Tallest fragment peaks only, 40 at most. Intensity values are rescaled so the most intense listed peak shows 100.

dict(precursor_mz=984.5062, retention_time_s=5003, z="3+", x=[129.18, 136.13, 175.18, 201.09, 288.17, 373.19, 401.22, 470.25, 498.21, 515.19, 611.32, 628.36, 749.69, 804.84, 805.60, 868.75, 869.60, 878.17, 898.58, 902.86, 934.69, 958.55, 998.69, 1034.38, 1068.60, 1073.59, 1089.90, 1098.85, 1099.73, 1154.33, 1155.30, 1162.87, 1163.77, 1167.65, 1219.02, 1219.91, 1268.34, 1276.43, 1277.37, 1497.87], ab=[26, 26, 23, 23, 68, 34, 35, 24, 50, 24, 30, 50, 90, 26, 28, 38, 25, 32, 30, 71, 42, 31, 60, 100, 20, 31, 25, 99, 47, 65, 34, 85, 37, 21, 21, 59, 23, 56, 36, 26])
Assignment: N[Deamidated]GDINLQEAEIQQPDVLDNKESVILR, probability 0.80 or NGDIN[Deamidated]LQEAEIQQPDVLDNKESVILR, probability 0.05
The peaks do not settle the modification site.
Protein: Rho GTPase-activating protein 21 (Arhgap21, Q6DFV3) | Precursor neutral mass: 2950.497 Da
Peak annotations, taking the likeliest candidate:
1034.38: y18++
1098.85: y19++
749.69: y13++
1162.87: y20++
288.17: y2 or b3
998.69: y17++
1276.43: y22++ or b23++
498.21: b5-NH3
628.36: b6
401.22: y3 or b4
958.55: y8
1073.59: y9
611.32: b6-NH3
804.84: y14-H2O++ or y14-NH3++
1497.87: y13
1089.90: y19-H2O++ or y19-NH3++
515.19: b5
175.18: y1
201.09: y3++ or b4++
1219.02: y21++
1068.60: b10-NH3

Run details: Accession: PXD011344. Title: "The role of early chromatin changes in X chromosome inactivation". Organism of origin: Mus musculus. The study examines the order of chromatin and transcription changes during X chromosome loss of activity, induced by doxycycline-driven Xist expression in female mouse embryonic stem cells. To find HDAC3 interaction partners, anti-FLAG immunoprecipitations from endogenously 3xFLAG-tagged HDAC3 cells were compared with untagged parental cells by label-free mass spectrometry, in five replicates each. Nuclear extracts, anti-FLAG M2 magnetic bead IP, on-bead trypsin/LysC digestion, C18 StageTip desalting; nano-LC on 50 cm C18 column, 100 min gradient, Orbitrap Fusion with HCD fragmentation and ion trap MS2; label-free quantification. Experimental condition: strain: TX1072 female embryonic stem cell line or derived clone; material: embryonic stem cell nuclear extract; extract: anti-FLAG immunoprecipitation, on-bead digest. The proteins had been digested by trypsin. Fragmentation was carried out by HCD, with Orbitrap Fusion as the instrument. Fragment masses are of low resolution, good to about 0.5 m/z.